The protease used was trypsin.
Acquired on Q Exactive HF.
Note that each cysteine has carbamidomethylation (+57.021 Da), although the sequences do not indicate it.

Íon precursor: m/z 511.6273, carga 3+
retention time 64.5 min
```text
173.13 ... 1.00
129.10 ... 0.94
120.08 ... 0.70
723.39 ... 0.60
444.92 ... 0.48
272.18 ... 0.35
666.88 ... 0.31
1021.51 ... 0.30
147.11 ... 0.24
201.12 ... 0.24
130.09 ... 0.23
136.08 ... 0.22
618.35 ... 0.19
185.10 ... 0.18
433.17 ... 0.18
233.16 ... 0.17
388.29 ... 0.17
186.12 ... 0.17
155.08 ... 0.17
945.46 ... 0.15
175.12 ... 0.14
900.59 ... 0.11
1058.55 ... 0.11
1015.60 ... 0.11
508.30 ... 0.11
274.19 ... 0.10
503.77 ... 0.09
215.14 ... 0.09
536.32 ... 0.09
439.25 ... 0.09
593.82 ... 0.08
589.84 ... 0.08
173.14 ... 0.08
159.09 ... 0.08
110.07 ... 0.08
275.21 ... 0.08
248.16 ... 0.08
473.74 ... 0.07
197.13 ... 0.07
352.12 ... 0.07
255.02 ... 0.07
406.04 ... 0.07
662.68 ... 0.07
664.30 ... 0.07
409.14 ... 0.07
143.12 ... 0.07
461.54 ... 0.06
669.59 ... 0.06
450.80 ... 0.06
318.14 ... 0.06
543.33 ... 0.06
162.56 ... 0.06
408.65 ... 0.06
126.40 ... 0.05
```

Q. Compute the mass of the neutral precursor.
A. 1531.860 Da, found by subtracting 1.00728 from the m/z and multiplying the difference by 3.

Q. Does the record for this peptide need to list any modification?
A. Yes, it is modified: deamidation on N6.

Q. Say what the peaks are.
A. 147.11 y1 +K | 275.21 y2 +K | 388.29 y3 +I | 900.59 y8 | 450.80 y8^2+ | 1015.60 y9 +N(+0.98) | 508.30 y9^2+ | 589.84 y10^2+ +Y | 618.35 y11^2+ +G | 666.88 y12^2+ +P | 444.92 y12^3+ | 201.12 b2 +SI | 129.10 y1-H2O | 130.09 y1-NH3 | 173.13 a2 | 318.14 int PGY | 433.17 int PGYN(+0.98) | 136.08 imm Y

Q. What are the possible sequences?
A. SIPGYN(+0.98)GLKVDIKK (very strong, 99%)